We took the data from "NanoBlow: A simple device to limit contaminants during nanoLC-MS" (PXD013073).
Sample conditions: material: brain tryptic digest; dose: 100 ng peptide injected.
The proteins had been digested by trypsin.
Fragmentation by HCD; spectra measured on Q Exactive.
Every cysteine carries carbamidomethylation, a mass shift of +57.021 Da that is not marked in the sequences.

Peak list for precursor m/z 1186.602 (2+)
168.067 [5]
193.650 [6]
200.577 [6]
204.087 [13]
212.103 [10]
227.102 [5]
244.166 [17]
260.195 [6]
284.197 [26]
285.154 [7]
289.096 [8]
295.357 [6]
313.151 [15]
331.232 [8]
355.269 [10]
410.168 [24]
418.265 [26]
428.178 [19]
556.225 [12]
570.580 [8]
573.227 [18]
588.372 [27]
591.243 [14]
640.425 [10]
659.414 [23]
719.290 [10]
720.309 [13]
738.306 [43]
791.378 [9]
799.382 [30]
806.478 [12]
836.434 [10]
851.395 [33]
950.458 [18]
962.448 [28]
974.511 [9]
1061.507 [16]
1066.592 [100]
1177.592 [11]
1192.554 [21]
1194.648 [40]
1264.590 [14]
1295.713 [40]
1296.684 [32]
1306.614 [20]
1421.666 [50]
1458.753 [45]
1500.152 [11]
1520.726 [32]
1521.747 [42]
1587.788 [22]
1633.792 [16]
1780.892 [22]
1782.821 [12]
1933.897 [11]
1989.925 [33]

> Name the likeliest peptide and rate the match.
IGIVGGCQEYTGAPYFAGISALK
P(correct): 0.99

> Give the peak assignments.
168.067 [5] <unknown>
193.650 [6] <unknown>
200.577 [6] <unknown>
204.087 [13] <unknown>
212.103 [10] <unknown>
227.102 [5] <unknown>
244.166 [17] <unknown>
260.195 [6] <y2>
284.197 [26] <b3>
285.154 [7] <unknown>
289.096 [8] <unknown>
295.357 [6] <unknown>
313.151 [15] <unknown>
331.232 [8] <y3>
355.269 [10] <unknown>
410.168 [24] <unknown>
418.265 [26] <y4>
428.178 [19] <unknown>
556.225 [12] <unknown>
570.580 [8] <unknown>
573.227 [18] <unknown>
588.372 [27] <y6>
591.243 [14] <unknown>
640.425 [10] <unknown>
659.414 [23] <y7>
719.290 [10] <unknown>
720.309 [13] <unknown>
738.306 [43] <unknown>
791.378 [9] <unknown>
799.382 [30] <unknown>
806.478 [12] <y8>
836.434 [10] <unknown>
851.395 [33] <unknown>
950.458 [18] <unknown>
962.448 [28] <unknown>
974.511 [9] <unknown>
1061.507 [16] <unknown>
1066.592 [100] <y10>
1177.592 [11] <prec-H2O 2+>
1192.554 [21] <unknown>
1194.648 [40] <y12>
1264.590 [14] <unknown>
1295.713 [40] <y13>
1296.684 [32] <unknown>
1306.614 [20] <b13>
1421.666 [50] <unknown>
1458.753 [45] <y14>
1500.152 [11] <unknown>
1520.726 [32] <unknown>
1521.747 [42] <unknown>
1587.788 [22] <y15>
1633.792 [16] <unknown>
1780.892 [22] <unknown>
1782.821 [12] <unknown>
1933.897 [11] <unknown>
1989.925 [33] <y19>

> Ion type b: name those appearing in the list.
b3 and b13.

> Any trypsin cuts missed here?
No missed cleavages.

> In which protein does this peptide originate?
ATP-dependent (S)-NAD(P)H-hydrate dehydratase (Naxd, Q9CZ42), residues 72 to 94.